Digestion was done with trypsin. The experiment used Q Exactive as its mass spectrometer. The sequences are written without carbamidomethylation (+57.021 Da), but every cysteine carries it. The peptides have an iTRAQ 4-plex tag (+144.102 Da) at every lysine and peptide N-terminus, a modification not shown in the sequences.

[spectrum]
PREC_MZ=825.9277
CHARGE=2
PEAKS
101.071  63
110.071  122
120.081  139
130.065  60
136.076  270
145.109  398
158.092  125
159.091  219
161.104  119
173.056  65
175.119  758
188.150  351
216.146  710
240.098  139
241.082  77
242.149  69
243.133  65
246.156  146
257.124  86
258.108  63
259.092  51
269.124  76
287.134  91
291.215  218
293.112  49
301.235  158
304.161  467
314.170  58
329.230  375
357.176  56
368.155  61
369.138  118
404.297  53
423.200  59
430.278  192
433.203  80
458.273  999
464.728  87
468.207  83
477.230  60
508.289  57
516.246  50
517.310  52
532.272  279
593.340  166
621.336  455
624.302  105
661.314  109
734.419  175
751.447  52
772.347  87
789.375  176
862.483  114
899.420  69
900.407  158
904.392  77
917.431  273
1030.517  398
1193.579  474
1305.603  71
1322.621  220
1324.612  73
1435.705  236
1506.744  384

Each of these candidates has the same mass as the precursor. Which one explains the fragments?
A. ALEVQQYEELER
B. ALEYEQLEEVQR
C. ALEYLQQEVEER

C, peptide ALEYLQQEVEER. Count the b and y ions that match: 8 for A, 9 for B and 17 for C.

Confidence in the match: 99%
Assignments: 175.119 [y1]; 304.161 [y2]; 433.203 [y3]; 532.272 [y4]; 661.314 [y5]; 789.375 [y6]; 917.431 [y7]; 1030.517 [y8]; 1193.579 [y9]; 1322.621 [y10]; 1435.705 [y11]; 216.146 [b1]; 329.230 [b2]; 458.273 [b3]; 621.336 [b4]; 734.419 [b5]; 862.483 [b6]; 158.092 [y1-NH3]; 287.134 [y2-NH3]; 772.347 [y6-NH3]; 899.420 [y7-H2O]; 900.407 [y7-NH3]; 1305.603 [y10-NH3]; 188.150 [a1]; 301.235 [a2]; 430.278 [a3]; 593.340 [a4]; 240.098 [internal QE-H2O]; 241.082 [internal EE-H2O]; 242.149 [internal LQ]; 243.133 [internal LE]; 257.124 [internal QQ]; 258.108 [internal QE]; 259.092 [internal EE]; 293.112 [internal EY]; 357.176 [internal QEV]; 101.071 [imm(Q)]; 136.076 [imm(Y)]; 145.109 [intact tag]